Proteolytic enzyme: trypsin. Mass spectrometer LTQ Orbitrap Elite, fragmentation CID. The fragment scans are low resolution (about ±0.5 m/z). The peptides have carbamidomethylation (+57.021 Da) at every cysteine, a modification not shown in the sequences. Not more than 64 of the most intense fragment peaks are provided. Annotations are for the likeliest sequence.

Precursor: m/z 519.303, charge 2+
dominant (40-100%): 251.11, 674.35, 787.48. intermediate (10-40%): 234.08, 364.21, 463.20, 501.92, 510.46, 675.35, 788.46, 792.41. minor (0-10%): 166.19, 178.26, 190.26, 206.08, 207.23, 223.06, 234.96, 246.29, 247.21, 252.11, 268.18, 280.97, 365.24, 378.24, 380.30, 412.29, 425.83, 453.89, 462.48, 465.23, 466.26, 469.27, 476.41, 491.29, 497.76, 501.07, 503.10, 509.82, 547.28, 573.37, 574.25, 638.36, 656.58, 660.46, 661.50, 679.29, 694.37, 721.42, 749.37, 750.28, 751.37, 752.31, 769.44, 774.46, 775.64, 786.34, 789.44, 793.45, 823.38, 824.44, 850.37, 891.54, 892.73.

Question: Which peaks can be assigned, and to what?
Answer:
246.29  y2
573.37  y5
674.35  y6
787.48  y7
463.20  y8^2
251.11  b2
364.21  b3
465.23  b4
792.41  b7
891.54  b8
769.44  y7-18
234.08  b2-17
774.46  b7-18
223.06  a2
510.46  parent-18^2
365.24  b3 13C
466.26  b4 13C
574.25  y5 13C
675.35  y6 13C
775.64  b7-18 13C
788.46  y7 13C
793.45  b7 13C
892.73  b8 13C

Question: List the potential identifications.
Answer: LHITPTEVK - almost certain

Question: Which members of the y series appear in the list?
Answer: y2, y5, y6, y7 and y8.